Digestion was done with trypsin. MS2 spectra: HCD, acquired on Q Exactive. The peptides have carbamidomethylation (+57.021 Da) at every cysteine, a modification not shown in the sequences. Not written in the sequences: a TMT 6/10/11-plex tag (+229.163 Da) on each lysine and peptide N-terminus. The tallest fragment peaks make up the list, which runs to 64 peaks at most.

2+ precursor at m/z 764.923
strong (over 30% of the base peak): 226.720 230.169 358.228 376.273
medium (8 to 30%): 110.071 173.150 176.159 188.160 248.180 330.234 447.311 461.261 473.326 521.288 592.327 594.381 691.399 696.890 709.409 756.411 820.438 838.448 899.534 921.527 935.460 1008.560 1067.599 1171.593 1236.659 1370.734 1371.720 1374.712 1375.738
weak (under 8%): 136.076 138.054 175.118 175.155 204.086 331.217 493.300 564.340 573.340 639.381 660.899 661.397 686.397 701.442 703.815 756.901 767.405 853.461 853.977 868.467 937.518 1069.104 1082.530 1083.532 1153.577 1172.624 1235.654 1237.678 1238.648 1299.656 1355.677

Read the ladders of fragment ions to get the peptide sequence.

The neutral mass is 1527.831 Da for the 2+ precursor at m/z 764.923.

y fragments, read from the C-terminus, starting with one water and one proton (19.018):
y1 376.273: +357.255 = K(+229.16)
y2 447.311: +71.038 = A
y3 594.381: +147.070 = F
y4 709.409: +115.028 = D
y5 838.448: +129.039 = E
y6 937.518: +99.070 = V
y7 1008.560: +71.042 = A
Gap between the last y ion and the whole peptide (MH+): 520.28 = tentatively Q + Y, after taking off the terminal +229.16, order unknown

b series from the N-terminal end, starting value H+ (1.007):
b1 358.228: +357.221 = Q with the terminal +229.16
b2 521.288: +163.060 = Y
b3 592.327: +71.039 = A
b4 691.399: +99.072 = V
b5 820.438: +129.039 = E
b6 935.460: +115.022 = D
b7 1082.530: +147.070 = F
b8 1153.577: +71.047 = A
Remainder from the last b ion to MH+ minus water: 357.25 = K(+229.16)

matched_peptide = QYAVEDFAK; calculated_mass = 1527.834 Da.

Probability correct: 99%
Matched peaks: 376.273 = y1+ | 447.311 = y2+ | 594.381 = y3+ | 709.409 = y4+ | 838.448 = y5+ | 937.518 = y6+ | 1008.560 = y7+ | 358.228 = b1+ | 521.288 = b2+ | 592.327 = b3+ | 691.399 = b4+ | 820.438 = b5+ | 935.460 = b6+ | 1082.530 = b7+ | 1153.577 = b8+ | 330.234 = a1+ | 493.300 = a2+ | 564.340 = a3+ | 756.411 = parent-NH3++ | 136.076 = immonium Y | 230.169 = whole tag | 756.901 = parent-NH3++ M+1 | 1083.532 = b7+ M+1